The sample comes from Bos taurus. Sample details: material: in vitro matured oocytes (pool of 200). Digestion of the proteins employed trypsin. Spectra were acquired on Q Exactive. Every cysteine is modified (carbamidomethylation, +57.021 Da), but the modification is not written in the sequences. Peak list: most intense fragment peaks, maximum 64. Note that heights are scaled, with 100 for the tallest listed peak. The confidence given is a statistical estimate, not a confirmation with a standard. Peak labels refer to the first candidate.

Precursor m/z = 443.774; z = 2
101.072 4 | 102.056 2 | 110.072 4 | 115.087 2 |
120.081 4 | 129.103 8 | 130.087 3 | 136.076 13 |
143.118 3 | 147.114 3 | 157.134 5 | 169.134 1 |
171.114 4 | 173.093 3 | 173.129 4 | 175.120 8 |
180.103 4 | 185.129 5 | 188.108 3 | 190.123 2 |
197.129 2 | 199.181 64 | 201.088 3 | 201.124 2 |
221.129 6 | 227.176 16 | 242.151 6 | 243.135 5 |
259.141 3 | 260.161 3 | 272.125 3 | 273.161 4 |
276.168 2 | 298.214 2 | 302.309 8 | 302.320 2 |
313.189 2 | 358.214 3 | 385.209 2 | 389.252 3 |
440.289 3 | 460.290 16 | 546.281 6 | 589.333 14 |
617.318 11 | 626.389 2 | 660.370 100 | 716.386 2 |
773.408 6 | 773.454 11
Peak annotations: y1 175.120, y2 276.168, y3 389.252, y4 460.290, y5 589.333, y6 660.370, y7 773.454, b2 227.176, b3 298.214, y2-NH3 259.141, a2 199.181, internal IA-CO 157.134, internal AE-CO 173.093, internal IA 185.129, internal AE 201.088, internal AEA 272.125, internal IAEA 385.209, imm(E) 102.056
Putative peptide: LIAEALTR
Confidence: very strong
Modified residues: none
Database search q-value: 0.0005
Taxon: Bos taurus
Order taken from the database: none